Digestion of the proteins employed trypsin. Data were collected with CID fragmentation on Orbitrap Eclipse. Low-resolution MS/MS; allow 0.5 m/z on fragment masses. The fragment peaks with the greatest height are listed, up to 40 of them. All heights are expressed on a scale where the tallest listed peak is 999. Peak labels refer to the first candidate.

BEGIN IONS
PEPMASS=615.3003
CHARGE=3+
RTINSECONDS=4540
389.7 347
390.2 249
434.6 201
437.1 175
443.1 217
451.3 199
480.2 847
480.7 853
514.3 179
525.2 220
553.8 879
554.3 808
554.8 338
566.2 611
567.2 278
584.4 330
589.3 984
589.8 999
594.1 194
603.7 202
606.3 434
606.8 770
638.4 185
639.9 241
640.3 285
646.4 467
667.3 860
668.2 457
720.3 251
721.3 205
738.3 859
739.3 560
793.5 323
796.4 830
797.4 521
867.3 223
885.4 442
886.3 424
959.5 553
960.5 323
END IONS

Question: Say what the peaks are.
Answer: 451.3 y3 | 566.2 y4 | 667.3 y5 | 738.3 y6 | 885.4 y7 | 443.1 y7++ | 603.7 y10++ | 638.4 b3 | 796.4 b5 | 959.5 b6 | 480.7 b6++ | 553.8 b7++ | 589.3 b8++ | 640.3 b9++ | 720.3 y6-H2O | 867.3 y7-H2O | 525.2 y8++ or b2 | 567.2 y4 iso1 | 668.2 y5 iso1 | 797.4 b5 iso1 | 960.5 b6 iso1

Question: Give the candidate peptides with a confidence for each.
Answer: {"(tmtpro)-GYISAYFATDM(ox)ER": "99%"}

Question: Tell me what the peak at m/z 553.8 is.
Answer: The peak at m/z 553.8 is the ion b7++, which here means the first 7 residues (GYISAYF), charge 2+.